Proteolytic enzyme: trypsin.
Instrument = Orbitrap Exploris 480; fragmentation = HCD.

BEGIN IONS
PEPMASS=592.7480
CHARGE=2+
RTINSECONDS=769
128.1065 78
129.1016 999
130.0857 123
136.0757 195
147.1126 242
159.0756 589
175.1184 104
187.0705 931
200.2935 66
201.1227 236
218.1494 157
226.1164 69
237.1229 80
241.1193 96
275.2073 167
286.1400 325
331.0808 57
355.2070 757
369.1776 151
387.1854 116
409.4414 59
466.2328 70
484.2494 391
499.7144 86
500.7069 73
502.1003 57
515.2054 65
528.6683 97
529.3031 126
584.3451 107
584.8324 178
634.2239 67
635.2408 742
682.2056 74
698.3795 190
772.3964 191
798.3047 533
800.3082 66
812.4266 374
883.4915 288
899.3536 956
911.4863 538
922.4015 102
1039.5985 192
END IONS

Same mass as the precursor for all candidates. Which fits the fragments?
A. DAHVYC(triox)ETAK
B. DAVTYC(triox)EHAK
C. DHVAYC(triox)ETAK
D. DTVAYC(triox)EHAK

Option: B; peptide: DAVTYC(triox)EHAK. Count the b and y ions that match: 4 for A, 11 for B, 2 for C and 7 for D.

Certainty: fairly confident, 90%
Marked peaks:
* 147.1126 = y1
* 218.1494 = y2
* 355.2070 = y3
* 484.2494 = y4
* 635.2408 = y5
* 798.3047 = y6
* 899.3536 = y7
* 499.7144 = y8(2+)
* 187.0705 = b2
* 286.1400 = b3
* 387.1854 = b4
* 129.1016 = y1-H2O
* 130.0857 = y1-NH3
* 201.1227 = y2-NH3
* 369.1776 = b4-H2O
* 159.0756 = a2
* 136.0757 = Imm-Y